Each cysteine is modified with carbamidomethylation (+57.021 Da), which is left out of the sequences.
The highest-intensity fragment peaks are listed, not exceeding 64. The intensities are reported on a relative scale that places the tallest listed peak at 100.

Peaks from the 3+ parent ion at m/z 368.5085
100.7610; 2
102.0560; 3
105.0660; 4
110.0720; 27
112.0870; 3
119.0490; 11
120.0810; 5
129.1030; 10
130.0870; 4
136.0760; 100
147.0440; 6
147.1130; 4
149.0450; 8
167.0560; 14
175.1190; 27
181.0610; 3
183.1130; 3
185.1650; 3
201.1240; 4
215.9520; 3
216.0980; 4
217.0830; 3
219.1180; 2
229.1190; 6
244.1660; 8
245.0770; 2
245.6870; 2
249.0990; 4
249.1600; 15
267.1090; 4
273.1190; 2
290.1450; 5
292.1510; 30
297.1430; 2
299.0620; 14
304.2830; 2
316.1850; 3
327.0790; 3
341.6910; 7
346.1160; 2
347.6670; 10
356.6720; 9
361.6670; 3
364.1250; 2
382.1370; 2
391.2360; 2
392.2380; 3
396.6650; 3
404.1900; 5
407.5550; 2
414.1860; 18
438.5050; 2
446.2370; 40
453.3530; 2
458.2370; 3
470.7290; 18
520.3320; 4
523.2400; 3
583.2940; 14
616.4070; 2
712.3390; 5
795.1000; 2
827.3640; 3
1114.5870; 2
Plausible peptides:
1. YLDEHGVDR (very high)
Modified residues: none | Precursor error: -0.6 ppm | Explained intensity: 68% | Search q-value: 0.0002 | Species: Mycobacterium tuberculosis | Observed mass: 1102.504 Da
Peak assignments:
100.7610; 2 <?>
102.0560; 3 <E immonium>
105.0660; 4 <?>
110.0720; 27 <H immonium>
112.0870; 3 <R-NH3 immonium>
119.0490; 11 <?>
120.0810; 5 <?>
129.1030; 10 <?>
130.0870; 4 <?>
136.0760; 100 <Y immonium>
147.0440; 6 <?>
147.1130; 4 <?>
149.0450; 8 <?>
167.0560; 14 <?>
175.1190; 27 <y1>
181.0610; 3 <?>
183.1130; 3 <?>
185.1650; 3 <?>
201.1240; 4 <internal LD-CO>
215.9520; 3 <?>
216.0980; 4 <?>
217.0830; 3 <internal DE-CO>
219.1180; 2 <?>
229.1190; 6 <internal LD>
244.1660; 8 <?>
245.0770; 2 <internal DE>
245.6870; 2 <?>
249.0990; 4 <internal EH-H2O>
249.1600; 15 <a2>
267.1090; 4 <internal EH>
273.1190; 2 <y2-NH3>
290.1450; 5 <y2>
292.1510; 30 <y5++>
297.1430; 2 <?>
299.0620; 14 <?>
304.2830; 2 <?>
316.1850; 3 <?>
327.0790; 3 <?>
341.6910; 7 <?>
346.1160; 2 <?>
347.6670; 10 <y6-H2O++>
356.6720; 9 <y6++>
361.6670; 3 <?>
364.1250; 2 <internal DEH-H2O>
382.1370; 2 <internal DEH>
391.2360; 2 <?>
392.2380; 3 <?>
396.6650; 3 <?>
404.1900; 5 <?>
407.5550; 2 <?>
414.1860; 18 <y7++>
438.5050; 2 <?>
446.2370; 40 <y4>
453.3530; 2 <?>
458.2370; 3 <?>
470.7290; 18 <y8++>
520.3320; 4 <?>
523.2400; 3 <?>
583.2940; 14 <y5>
616.4070; 2 <?>
712.3390; 5 <y6>
795.1000; 2 <?>
827.3640; 3 <y7>
1114.5870; 2 <?>

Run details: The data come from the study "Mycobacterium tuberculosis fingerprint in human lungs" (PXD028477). Species listed for the study: Homo sapiens and Mycobacterium tuberculosis H37Rv. The sample: material: exhaled breath condensate; extract: total protein, trypsin digest. Protease for the digest: trypsin. Instrument = Q Exactive HF-X.